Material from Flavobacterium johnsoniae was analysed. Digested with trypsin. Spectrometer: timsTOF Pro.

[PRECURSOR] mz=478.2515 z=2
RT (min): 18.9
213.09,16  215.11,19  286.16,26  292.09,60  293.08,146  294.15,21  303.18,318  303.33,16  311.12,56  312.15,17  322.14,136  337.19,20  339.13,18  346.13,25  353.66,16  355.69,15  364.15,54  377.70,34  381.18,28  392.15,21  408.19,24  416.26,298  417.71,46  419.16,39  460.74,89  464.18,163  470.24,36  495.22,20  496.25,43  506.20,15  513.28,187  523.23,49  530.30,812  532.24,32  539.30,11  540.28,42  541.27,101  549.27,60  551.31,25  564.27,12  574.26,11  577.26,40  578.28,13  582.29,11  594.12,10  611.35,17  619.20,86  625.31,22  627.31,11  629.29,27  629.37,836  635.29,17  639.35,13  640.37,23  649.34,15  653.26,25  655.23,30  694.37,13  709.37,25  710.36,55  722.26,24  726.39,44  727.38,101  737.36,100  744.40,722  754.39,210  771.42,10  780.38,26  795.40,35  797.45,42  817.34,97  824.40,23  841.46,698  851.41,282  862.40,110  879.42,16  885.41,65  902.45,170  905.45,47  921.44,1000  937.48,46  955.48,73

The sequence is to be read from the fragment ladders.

For precursor m/z 478.2515 and charge 2+: neutral mass 954.488 Da.

From the C-terminus, the y series, with water plus one proton (19.018) as its origin:
y ion 303.18: +284.16 = a mass that would fit Q + R
y ion 416.26: +113.08 = L/I
y ion 530.30: +114.04 = N
y ion 629.37: +99.07 = V
y ion 744.40: +115.03 = D
y ion 841.46: +97.06 = P
From the end of the y ladder to the whole peptide (MH+): 114.04 = N

Combined: NPDVNL(284.16 Da). These steps give only the mass of each gap. L = Leu or Ile.

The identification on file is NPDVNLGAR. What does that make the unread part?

Gap 284.16 -> GAR (284.160)
Peptide mass: 954.488 Da (calculated).

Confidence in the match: 0.99
Peak identities: 303.18 = y3, 312.15 = int PDV, 408.19 = b4-H2O, 416.26 = y4, 513.28 = y5-NH3, 530.30 = y5, 629.37 = y6, 726.39 = y7-H2O, 727.38 = y7-NH3, 744.40 = y7, 841.46 = y8